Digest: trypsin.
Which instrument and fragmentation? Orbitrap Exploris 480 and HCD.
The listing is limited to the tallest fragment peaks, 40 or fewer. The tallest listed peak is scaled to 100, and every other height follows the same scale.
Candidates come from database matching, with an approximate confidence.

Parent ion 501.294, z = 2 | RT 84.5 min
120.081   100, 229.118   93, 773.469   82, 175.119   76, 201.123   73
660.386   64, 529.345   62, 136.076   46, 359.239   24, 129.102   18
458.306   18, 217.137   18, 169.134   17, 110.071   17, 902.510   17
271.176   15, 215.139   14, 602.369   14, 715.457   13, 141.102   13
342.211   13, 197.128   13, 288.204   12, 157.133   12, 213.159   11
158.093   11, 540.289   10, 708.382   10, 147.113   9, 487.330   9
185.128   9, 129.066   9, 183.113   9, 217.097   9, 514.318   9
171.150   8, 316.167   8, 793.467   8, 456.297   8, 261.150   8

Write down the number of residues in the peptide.
Its length is 9 residues.

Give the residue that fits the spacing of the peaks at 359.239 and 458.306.
The observed gap, 99.067, agrees with the residue mass of valine (V), 99.068.

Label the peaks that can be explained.
175.119 -> y1+ +R, 288.204 -> y2+ +I, 359.239 -> y3+ +A, 458.306 -> y4+ +V, 529.345 -> y5+ +A, 660.386 -> y6+ +M, 773.469 -> y7+ +L, 902.510 -> y8+ +E, 229.118 -> b2+ +VE, 158.093 -> y1-NH3+, 271.176 -> y2-NH3+, 342.211 -> y3-NH3+, 201.123 -> a2+, 157.133 -> int AI-CO, 185.128 -> int AI, 316.167 -> int LMA

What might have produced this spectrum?
VELMAVAIR 0.99

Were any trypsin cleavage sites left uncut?
No.

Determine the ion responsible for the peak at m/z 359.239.
The peak at m/z 359.239 is y3+: the last 3 residues (AIR), charge 1+.